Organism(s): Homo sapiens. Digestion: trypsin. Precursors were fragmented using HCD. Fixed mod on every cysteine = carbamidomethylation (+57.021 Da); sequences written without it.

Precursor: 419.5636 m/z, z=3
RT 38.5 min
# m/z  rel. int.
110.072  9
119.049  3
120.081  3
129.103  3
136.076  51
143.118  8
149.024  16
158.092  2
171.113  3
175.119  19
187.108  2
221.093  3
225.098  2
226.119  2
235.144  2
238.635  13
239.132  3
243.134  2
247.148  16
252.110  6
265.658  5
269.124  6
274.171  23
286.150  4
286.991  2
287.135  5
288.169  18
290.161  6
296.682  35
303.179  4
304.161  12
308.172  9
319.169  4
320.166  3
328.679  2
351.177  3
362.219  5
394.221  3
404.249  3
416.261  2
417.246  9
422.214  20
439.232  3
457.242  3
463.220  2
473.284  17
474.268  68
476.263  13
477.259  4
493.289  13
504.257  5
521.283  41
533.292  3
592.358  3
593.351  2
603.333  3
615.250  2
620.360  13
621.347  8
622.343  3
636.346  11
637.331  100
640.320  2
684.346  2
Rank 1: GLHNVVYGIQ[Deamidated]R, probability 0.99
Modified residues: deamidation on Q10
Chemical formula: C56H89N17O16
Mass error: +1.3 ppm
Protein match: CCR4-NOT transcription complex subunit 1 (CNOT1, A5YKK6)
Residues: 373-383
Species: Homo sapiens
Observed mass: 1255.669 Da
Residues the ladder does not order: G1-L2
Ions assigned: 110.072 imm(H) | 136.076 imm(Y) | 143.118 a2+ | 158.092 y1-NH3+ | 171.113 b2+ | 175.119 y1+ | 221.093 internal YG | 243.134 internal IQ[Deamidated] | 252.110 internal HN | 286.150 y2-H2O+ | 287.135 y2-NH3+ | 290.161 b3-H2O+ | 304.161 y2+ | 308.172 b3+ | 319.169 y5++ | 351.177 internal HNV | 394.221 a4+ | 417.246 y3+ | 422.214 b4+ | 457.242 y4-NH3+ | 463.220 internal YGIQ[Deamidated] | 474.268 y4+ | 477.259 b9++ | 493.289 a5+ | 504.257 b5-NH3+ | 521.283 b5+ | 637.331 y5+